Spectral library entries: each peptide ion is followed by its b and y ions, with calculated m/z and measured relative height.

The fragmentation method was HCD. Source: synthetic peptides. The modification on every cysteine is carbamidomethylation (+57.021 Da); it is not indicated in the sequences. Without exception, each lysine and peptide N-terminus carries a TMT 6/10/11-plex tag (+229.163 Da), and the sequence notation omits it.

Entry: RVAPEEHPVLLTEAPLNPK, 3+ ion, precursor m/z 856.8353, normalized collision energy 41
1. picco 376.276: 460 [y1]
2. picco 386.271: 120 [b1]
3. picco 391.740: 70 [b5++]
4. picco 399.258: 20 [y5++]
5. picco 456.261: 300 [b6++]
6. picco 473.328: 999 [y2]
7. picco 524.790: 739 [b7++]
8. picco 556.377: 60 [b3]
9. picco 573.317: 270 [b8++]
10. picco 587.371: 160 [y3]
11. picco 622.851: 350 [b9++]
12. picco 679.393: 140 [b10++]
13. picco 700.456: 60 [y4]
14. picco 735.935: 30 [b11++]
15. picco 782.472: 150 [b5]
16. picco 797.508: 180 [y5]
17. picco 868.545: 40 [y6]
18. picco 911.515: 360 [b6]
19. picco 1048.574: 180 [b7]

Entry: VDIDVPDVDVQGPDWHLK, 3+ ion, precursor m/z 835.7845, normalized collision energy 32
1. picco 313.713: 190 [y3++]
2. picco 329.239: 70 [b1]
3. picco 376.276: 410 [y1]
4. picco 406.753: 210 [y4++]
5. picco 444.266: 170 [b2]
6. picco 464.266: 20 [y5++]
7. picco 489.360: 490 [y2]
8. picco 512.792: 300 [y6++]
9. picco 541.303: 569 [y7++]
10. picco 557.350: 70 [b3]
11. picco 605.333: 70 [y8++]
12. picco 626.419: 410 [y3]
13. picco 654.867: 220 [y9++]
14. picco 672.377: 559 [b4]
15. picco 712.380: 60 [y10++]
16. picco 761.914: 70 [y11++]
17. picco 771.445: 999 [b5]
18. picco 812.498: 190 [y4]
19. picco 867.954: 90 [y13++]
20. picco 917.488: 40 [y14++]
21. picco 927.525: 30 [y5]
22. picco 983.525: 210 [b7]
23. picco 1008.997: 40 [b16++]
24. picco 1024.578: 150 [y6]
25. picco 1031.544: 20 [y16++]
26. picco 1065.539: 20 [b17++]
27. picco 1081.599: 300 [y7]
28. picco 1082.593: 190 [b8]
29. picco 1197.620: 270 [b9]
30. picco 1209.658: 50 [y8]
31. picco 1296.688: 100 [b10]
32. picco 1308.726: 20 [y9]
33. picco 1423.753: 20 [y10]
34. picco 1424.747: 70 [b11]
35. picco 1481.769: 30 [b12]

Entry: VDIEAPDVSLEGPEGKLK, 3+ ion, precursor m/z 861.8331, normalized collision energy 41
1. picco 329.239: 240 [b1]
2. picco 376.276: 280 [y1]
3. picco 423.812: 20 [y3++]
4. picco 444.266: 999 [b2]
5. picco 452.323: 170 [y4++]
6. picco 489.360: 150 [y2]
7. picco 516.845: 20 [y5++]
8. picco 557.350: 240 [b3]
9. picco 565.371: 140 [y6++]
10. picco 593.882: 270 [y7++]
11. picco 658.403: 180 [y8++]
12. picco 686.392: 649 [b4]
13. picco 714.945: 30 [y9++]
14. picco 757.429: 529 [b5]
15. picco 807.995: 30 [y11++]
16. picco 846.618: 20 [y3]
17. picco 903.639: 90 [y4]
18. picco 914.035: 30 [y13++]
19. picco 949.554: 10 [y14++]
20. picco 969.509: 270 [b7]
21. picco 1068.578: 40 [b8]
22. picco 1129.734: 60 [y6]
23. picco 1155.609: 50 [b9]
24. picco 1186.756: 120 [y7]
25. picco 1315.799: 40 [y8]
26. picco 1397.736: 10 [b11]
27. picco 1515.915: 10 [y10]

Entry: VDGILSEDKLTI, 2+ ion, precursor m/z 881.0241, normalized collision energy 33
1. picco 329.239: 416 [b1]
2. picco 444.266: 999 [b2]
3. picco 501.287: 166 [b3]
4. picco 614.371: 333 [b4]
5. picco 703.492: 500 [y4]
6. picco 708.411: 333 [b9++]
7. picco 727.455: 166 [b5]
8. picco 764.953: 416 [b10++]
9. picco 815.477: 333 [b11++]
10. picco 818.518: 83 [y5]
11. picco 1034.593: 83 [y7]
12. picco 1058.557: 250 [b8]
13. picco 1147.677: 83 [y8]
14. picco 1317.783: 166 [y10]

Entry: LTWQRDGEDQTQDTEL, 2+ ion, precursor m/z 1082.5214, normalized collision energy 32
1. picco 343.254: 160 [b1]
2. picco 444.302: 100 [b2]
3. picco 605.278: 20 [y5]
4. picco 608.320: 80 [b8++]
5. picco 630.381: 30 [b3]
6. picco 665.833: 649 [b9++]
7. picco 729.862: 90 [b10++]
8. picco 780.386: 70 [b11++]
9. picco 834.384: 20 [y7]
10. picco 844.416: 140 [b12++]
11. picco 901.929: 999 [b13++]
12. picco 914.541: 30 [b5]
13. picco 952.453: 210 [b14++]
14. picco 1016.974: 370 [b15++]
15. picco 1029.568: 160 [b6]
16. picco 1215.632: 50 [b8]
17. picco 1330.659: 160 [b9]
18. picco 1406.603: 20 [y12]
19. picco 1821.789: 20 [y15]

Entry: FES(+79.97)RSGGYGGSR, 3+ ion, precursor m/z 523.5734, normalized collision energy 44
1. picco 175.119: 999 [y1]
2. picco 262.151: 70 [y2]
3. picco 270.132: 40 [y5++]
4. picco 319.172: 140 [y3]
5. picco 376.194: 869 [y4]
6. picco 377.239: 380 [b1]
7. picco 448.720: 30 [y9++]
8. picco 506.281: 210 [b2]
9. picco 539.257: 260 [y5]
10. picco 596.279: 310 [y6]
11. picco 653.300: 450 [y7]
12. picco 740.332: 420 [y8]